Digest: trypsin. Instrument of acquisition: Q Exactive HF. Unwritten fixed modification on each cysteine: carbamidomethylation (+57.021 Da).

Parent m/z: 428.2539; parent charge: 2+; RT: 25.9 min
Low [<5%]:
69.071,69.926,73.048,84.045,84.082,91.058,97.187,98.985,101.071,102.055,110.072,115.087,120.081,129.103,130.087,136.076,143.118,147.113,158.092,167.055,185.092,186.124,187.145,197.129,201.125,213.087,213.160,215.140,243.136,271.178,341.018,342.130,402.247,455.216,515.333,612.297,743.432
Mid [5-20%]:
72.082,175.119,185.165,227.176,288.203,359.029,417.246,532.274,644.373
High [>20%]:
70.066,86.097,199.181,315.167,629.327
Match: ILPDELR (0.99)
Calculated mass: 854.4862 Da | Explained intensity: 78% | Bond coverage: 5 of 6 | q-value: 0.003 | Neutral mass: 854.493 Da | Cleavage: one end was not made by the enzyme | Stretches of unproven order: none
Peak identities:
- 175.119: y1
- 288.203: y2
- 417.246: y3
- 532.274: y4
- 629.327: y5
- 315.167: y5 2+
- 227.176: b2
- 158.092: y1-NH3
- 271.178: y2-NH3
- 612.297: y5-NH3
- 199.181: a2
- 185.092: int. PD-CO
- 213.087: int. PD
- 215.140: int. EL-CO
- 243.136: int. EL
- 342.130: int. PDE
- 455.216: int. LPDE
- 70.066: immonium P
- 84.045: immonium E-H2O
- 86.097: immonium L/I
- 102.055: immonium E